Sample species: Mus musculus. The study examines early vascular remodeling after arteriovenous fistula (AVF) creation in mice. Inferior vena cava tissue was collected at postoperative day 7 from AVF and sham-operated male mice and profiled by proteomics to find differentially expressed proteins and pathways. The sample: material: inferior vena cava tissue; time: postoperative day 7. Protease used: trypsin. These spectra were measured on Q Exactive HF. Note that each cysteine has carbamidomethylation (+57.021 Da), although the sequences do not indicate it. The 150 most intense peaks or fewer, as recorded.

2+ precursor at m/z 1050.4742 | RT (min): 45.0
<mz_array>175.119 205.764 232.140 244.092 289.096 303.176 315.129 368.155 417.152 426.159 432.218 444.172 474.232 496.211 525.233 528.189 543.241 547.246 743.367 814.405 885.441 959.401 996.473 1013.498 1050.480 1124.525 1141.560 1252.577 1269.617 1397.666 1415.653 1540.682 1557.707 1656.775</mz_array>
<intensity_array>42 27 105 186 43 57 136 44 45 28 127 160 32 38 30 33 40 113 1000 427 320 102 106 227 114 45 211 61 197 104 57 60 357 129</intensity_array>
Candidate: DQAEVCQQQQAAPVDEAGR
Probability correct: 0.99
Elemental formula: C83H134N28O34S
Calculated monoisotopic mass: 2098.9338 Da
Mass error: +0.0 ppm
Intensity explained: 89%
Bonds covered: 16 of 18
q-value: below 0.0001
Organism: Mus musculus
Neutral mass: 2098.934 Da
Residues whose order the peaks leave open: D1-Q2, P13-V14
Fragment annotation: 175.119 y1 | 232.140 y2 | 303.176 y3 | 432.218 y4 | 547.246 y5 | 743.367 y7 | 814.405 y8 | 885.441 y9 | 1013.498 y10 | 1141.560 y11 | 1269.617 y12 | 1397.666 y13 | 1557.707 y14 | 1656.775 y15 | 244.092 b2 | 315.129 b3 | 444.172 b4 | 543.241 b5 | 996.473 y10-NH3 | 1124.525 y11-NH3 | 1540.682 y14-NH3 | 426.159 b4-H2O | 525.233 b5-H2O | 289.096 CQ internal | 417.152 CQQ internal